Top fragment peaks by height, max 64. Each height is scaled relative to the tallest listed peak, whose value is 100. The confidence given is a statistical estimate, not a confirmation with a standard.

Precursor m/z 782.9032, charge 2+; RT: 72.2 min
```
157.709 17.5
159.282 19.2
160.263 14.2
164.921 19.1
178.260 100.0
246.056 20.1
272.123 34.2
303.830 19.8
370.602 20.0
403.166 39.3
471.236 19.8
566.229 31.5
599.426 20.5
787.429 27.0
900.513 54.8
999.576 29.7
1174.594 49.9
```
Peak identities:
ion	m/z
b2	272.123
b3	403.166
b4	566.229
y7	787.429
y8	900.513
y9	999.576
Likeliest peptide: [Carbamyl]-LDMYVLNPVKDSK (40%)
Observed mass: 1563.792 Da

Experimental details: The sample derives from Mus musculus. Conditions of this sample: material: brain; time: adult; extract: 80S ribosome (monosome) proteins. Proteins were digested with trypsin. Spectra from Orbitrap Fusion Lumos, fragmentation method HCD.